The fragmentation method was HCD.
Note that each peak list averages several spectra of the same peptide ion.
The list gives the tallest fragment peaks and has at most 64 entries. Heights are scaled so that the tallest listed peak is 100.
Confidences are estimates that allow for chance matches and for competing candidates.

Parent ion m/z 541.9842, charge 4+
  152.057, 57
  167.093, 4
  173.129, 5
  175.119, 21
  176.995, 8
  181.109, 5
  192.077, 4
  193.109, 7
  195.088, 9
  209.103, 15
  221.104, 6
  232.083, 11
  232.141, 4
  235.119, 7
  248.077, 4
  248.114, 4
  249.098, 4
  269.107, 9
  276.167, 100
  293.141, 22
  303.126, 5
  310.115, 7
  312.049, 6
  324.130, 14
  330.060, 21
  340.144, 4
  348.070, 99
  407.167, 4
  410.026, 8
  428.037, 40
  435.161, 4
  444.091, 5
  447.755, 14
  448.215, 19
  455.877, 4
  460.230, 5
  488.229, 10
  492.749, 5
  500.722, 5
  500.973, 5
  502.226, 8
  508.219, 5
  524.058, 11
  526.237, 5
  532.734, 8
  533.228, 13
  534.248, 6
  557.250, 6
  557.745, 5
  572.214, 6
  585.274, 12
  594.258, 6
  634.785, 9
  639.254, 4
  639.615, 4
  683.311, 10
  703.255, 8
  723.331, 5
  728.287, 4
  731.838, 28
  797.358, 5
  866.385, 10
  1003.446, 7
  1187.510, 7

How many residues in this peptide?
Its length is 19 residues.

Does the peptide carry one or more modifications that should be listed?
Yes. To be listed: oxidation on M1.

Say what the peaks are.
175.119,y1+
276.167,y2+
293.141,y5++
310.115,internal HGD
324.130,internal DAH
340.144,internal AHM
448.215,y4+
455.877,y12+++
460.230,internal PPHQ
488.229,y13+++
502.226,y9++
508.219,b5-CH4SO+
557.250,y10-H2O++
557.745,y10-NH3++
572.214,b5+
585.274,y5+
634.785,y11++
639.254,b6-CH4SO+
639.615,y17+++
683.311,y12++
703.255,b6+
723.331,y13-NH3++
731.838,y13++
797.358,y14++
866.385,y8+
1003.446,y9+

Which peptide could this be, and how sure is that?
M(+15.99)TDAHMPPHQHGSHHGDTR
Estimated confidence: 98%
Alternative assignments: none found